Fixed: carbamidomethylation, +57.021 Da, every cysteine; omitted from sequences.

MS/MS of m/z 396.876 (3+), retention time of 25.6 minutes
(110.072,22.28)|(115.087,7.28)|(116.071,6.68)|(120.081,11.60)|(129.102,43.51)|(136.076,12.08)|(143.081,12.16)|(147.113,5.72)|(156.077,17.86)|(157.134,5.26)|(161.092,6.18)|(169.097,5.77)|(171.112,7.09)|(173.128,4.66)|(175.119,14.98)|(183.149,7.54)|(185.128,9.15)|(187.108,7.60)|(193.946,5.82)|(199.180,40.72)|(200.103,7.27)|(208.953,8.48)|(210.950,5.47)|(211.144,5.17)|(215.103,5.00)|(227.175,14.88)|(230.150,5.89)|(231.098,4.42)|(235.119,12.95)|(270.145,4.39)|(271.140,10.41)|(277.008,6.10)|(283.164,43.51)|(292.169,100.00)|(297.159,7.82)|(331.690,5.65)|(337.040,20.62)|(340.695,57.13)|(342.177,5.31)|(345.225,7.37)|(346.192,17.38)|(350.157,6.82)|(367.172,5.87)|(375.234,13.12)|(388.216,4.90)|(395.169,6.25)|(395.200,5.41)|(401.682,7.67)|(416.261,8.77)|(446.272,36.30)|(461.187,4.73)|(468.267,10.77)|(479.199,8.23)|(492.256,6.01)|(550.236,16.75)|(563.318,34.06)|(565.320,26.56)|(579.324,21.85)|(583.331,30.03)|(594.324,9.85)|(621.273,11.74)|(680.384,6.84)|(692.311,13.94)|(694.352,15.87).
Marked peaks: imm(H) 110.07, y1 156.08, a2 199.18, b2 227.18, y4-H2O 2+ 231.10, y3 350.16, y8-H2O 2+ 401.68, y4-H2O 461.19, y4 479.20, y5 550.24, y6 621.27, y7 692.31
Best candidate: ILAAQAAAEGHH 99%
Chemical formula: C51H81N17O16 | Calculated mass: 1187.6047 Da | Matched intensity: 18% | Bonds covered: 7 of 11 | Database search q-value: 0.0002 | Protein: ATPase, F0 complex, subunit J (A0A0F7SMS7) | Taxon: Phaffia rhodozyma | Neutral mass: 1187.606 Da | Order not fixed by the main ion series: A3-Q5, G10-H11

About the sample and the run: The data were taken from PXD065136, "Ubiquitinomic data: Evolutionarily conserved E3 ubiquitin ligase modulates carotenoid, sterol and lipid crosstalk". Taxon: Phaffia rhodozyma. Experimental condition: strain: CBS 6938; genotype: wild type; material: cells; time: 12 h culture; extract: K-ε-GG ubiquitin remnant peptide enrichment. Enzymatic digestion was performed using trypsin. The spectra come from Q Exactive HF-X, and fragmentation was by HCD.